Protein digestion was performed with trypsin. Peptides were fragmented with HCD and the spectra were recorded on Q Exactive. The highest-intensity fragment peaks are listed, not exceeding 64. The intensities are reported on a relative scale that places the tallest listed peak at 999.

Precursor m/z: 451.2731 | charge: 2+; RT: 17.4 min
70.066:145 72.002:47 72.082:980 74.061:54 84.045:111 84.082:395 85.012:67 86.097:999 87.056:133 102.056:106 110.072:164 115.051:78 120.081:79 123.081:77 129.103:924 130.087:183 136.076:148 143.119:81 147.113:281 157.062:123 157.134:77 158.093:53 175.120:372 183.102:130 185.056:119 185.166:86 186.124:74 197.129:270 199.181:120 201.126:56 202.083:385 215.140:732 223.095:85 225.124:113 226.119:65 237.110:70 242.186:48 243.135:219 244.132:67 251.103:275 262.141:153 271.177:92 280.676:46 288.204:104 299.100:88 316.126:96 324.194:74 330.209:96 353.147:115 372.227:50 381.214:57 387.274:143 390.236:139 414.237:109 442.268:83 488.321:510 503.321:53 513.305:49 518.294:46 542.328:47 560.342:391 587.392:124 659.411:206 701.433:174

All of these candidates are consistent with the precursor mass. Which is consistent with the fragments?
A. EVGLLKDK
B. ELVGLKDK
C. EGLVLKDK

ELVGLKDK, labeled B.

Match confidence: 99%
Explained peaks: 72.082 -> imm(V), 84.045 -> imm(E-H2O), 84.082 -> imm(K-NH3), 86.097 -> imm(L/I), 102.056 -> a1, 129.103 -> y1-H2O, 130.087 -> y1-NH3, 147.113 -> y1, 215.140 -> a2, 225.124 -> b2-H2O, 242.186 -> int LK, 243.135 -> b2, 244.132 -> y2-H2O, 262.141 -> y2, 280.676 -> y5++, 324.194 -> b3-H2O, 330.209 -> y6++, 372.227 -> y3-H2O, 381.214 -> b4-H2O, 390.236 -> y3, 414.237 -> int GLKD, 442.268 -> p-H2O++, 503.321 -> y4, 542.328 -> y5-H2O, 560.342 -> y5, 659.411 -> y6